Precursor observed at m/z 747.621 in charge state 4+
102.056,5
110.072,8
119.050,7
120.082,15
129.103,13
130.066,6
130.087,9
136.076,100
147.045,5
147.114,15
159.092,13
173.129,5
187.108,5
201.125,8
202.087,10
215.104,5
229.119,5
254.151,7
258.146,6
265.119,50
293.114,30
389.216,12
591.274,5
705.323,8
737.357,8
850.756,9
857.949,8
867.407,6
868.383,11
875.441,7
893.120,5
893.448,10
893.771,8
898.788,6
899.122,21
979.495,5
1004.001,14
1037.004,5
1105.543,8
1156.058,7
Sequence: YEASILTHDSSIRYLQEIYNSN[Deamidated]NQK (likely) or YEASILTHDSSIRYLQEIYNSNN[Deamidated]QK (long shot) or YEASILTHDSSIRYLQEIYN[Deamidated]SNNQK (long shot) or YEASILTHDSSIRYLQEIYNSNNQ[Deamidated]K (long shot)
Protein match: Fibrinogen gamma chain (FGG, P02679); Protein's organism: Homo sapiens; Neutral mass: 2986.455 Da
Fragment annotation (top candidate):
102.056: imm(E)
110.072: imm(H)
129.103: y1-H2O
130.087: y1-NH3
136.076: imm(Y)
147.114: y1
173.129: internal-SI-CO
201.125: internal-SI
258.146: y2-NH3
265.119: a2
293.114: b2
389.216: y3
591.274: y5
705.323: y6
737.357: y18^3
868.383: y7
875.441: b15^2
899.122: y23^3
979.495: y16^2
1004.001: b17^2
1037.004: y17^2
1105.543: y18^2
1156.058: y19^2

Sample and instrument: The sample is from Homo sapiens. Conditions of this sample: method: Q Exactive, LC-MS/MS. The enzyme used for digestion was trypsin. Fragmentation method: HCD.